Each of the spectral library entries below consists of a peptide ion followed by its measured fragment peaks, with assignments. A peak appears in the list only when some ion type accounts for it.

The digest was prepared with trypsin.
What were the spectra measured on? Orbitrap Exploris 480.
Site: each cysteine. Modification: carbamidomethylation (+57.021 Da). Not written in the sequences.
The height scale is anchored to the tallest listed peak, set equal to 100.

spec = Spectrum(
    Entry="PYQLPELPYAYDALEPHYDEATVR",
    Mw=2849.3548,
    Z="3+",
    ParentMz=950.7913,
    peaks=[(136.076,6,"immonium Y"),(175.119,4,"y1"),(199.108,2,"int. PE-CO"),(211.144,3,"int. LP"),(214.155,4,"int. QL-CO"),(227.103,14,"int. PE"),(233.129,17,"a2"),(242.150,3,"int. QL"),(261.124,21,"b2"),(292.130,6,"int. YQ"),(332.161,8,"int. PYA"),(340.187,13,"int. LPE"),(361.187,3,"a3"),(389.182,66,"b3"),(446.273,4,"y4"),(474.271,6,"a4"),(495.224,3,"int. PYAY"),(502.266,16,"b4"),(575.315,9,"y5"),(610.250,10,"int. PYAYD"),(671.340,5,"int. PELPYA"),(681.287,5,"int. PYAYDA"),(690.343,5,"y6"),(728.361,4,"b6"),(813.449,3,"a7"),(841.447,7,"b7"),(853.403,11,"y7"),(990.461,12,"y8"),(1005.466,2,"y17 2+"),(1087.516,100,"y9"),(1175.055,4,"y20 2+"),(1198.551,4,"y10-H2O"),(1216.559,25,"y10"),(1329.642,12,"y11"),(1400.681,22,"y12"),(1515.708,16,"y13"),(1678.767,21,"y14"),(1749.800,10,"y15"),(1912.867,6,"y16"),(1991.910,3,"y17-H2O"),(2009.922,67,"y17"),(2123.009,17,"y18"),(2349.102,45,"y20"),(2462.177,5,"y21")]
)
Estimated probability: 0.99

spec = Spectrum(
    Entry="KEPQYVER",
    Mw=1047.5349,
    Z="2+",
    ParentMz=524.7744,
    peaks=[(112.087,2,"immonium R-NH3"),(136.076,4,"immonium Y"),(157.108,2,"y1-H2O"),(158.092,2,"y1-NH3"),(175.119,10,"y1"),(240.134,11,"b2-H2O"),(258.145,6,"b2"),(403.230,2,"y3"),(566.292,11,"y4"),(677.324,3,"y5-NH3"),(694.349,8,"y5"),(774.378,14,"y6-NH3"),(791.404,100,"y6"),(902.444,3,"y7-H2O"),(903.428,5,"y7-NH3"),(920.452,24,"y7")]
)
Estimated probability: 0.99